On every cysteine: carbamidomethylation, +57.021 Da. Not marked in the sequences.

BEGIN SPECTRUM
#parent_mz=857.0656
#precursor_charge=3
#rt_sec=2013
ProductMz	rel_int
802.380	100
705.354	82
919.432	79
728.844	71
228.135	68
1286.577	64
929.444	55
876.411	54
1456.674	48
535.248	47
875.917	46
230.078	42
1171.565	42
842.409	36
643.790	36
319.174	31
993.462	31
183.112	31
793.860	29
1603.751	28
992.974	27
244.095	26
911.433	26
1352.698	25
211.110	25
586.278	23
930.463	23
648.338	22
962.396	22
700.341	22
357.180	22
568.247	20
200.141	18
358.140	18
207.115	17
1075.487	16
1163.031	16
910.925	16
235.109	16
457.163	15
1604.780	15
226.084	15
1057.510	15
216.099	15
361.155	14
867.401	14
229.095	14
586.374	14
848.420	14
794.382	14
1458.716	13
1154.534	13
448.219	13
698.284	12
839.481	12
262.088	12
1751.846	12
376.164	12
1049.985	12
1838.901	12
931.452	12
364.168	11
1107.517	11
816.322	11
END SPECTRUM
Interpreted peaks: 319.174 (y(3) +GSR); 448.219 (y(4) +E); 535.248 (y(5) +S); 648.338 (y(6) +L); 705.354 (y(7) +G); 842.409 (y(8) +H); 929.444 (y(9) +S); 1057.510 (y(10) +Q); 1171.565 (y(11) +N); 586.278 (y(11)^2); 1286.577 (y(12) +D); 643.790 (y(12)^2); 700.341 (y(13)^2 +I); 1456.674 (y(14) +G); 728.844 (y(14)^2); 1603.751 (y(15) +F); 802.380 (y(15)^2); 875.917 (y(16)^2 +F); 919.432 (y(17)^2 +S); 992.974 (y(18)^2 +F); 1049.985 (y(19)^2 +N); 228.135 (b(2) +LN); 357.180 (b(3) +E); 1154.534 (b(21)^2); 216.099 (y(4)-NH3^2); 911.433 (y(9)-H2O); 793.860 (y(15)-NH3^2); 867.401 (y(16)-NH3^2); 910.925 (y(17)-NH3^2); 1163.031 (y(21)-NH3^2); 211.110 (b(2)-NH3); 568.247 (b(5)-NH3); 200.141 (a(2)); 207.115 (int(FS-CO)); 226.084 (int(NE-H2O)); 229.095 (int(NN)); 230.078 (int(DN)); 235.109 (int(FS)); 244.095 (int(NE)); 376.164 (int(NNF)); 876.411 (y(16)^2 M+1)
Peptide: LNENNFSFFGIDNQSHGLSEGSR
Estimated confidence: 99%
Mods: none; Formula: C110H161N33O39; Monoisotopic mass: 2568.1629 Da; Matched intensity: 79%; Measured neutral mass: 2568.175 Da; Residues the ladder does not order: L1-N2, S22-R23

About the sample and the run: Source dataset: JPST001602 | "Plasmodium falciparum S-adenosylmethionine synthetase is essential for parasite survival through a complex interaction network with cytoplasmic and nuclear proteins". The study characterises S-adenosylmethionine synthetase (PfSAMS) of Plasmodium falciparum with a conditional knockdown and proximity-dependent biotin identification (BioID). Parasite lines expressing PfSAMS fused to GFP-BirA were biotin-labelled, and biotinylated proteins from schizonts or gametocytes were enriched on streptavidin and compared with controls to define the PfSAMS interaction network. Experimental condition: organism: Plasmodium falciparum; strain: NF54; extract: streptavidin pull-down of biotinylated proteins; method: nanoLC-MS/MS Orbitrap Exploris 480 DDA positive mode. The digestion used trypsin. Acquired with HCD fragmentation.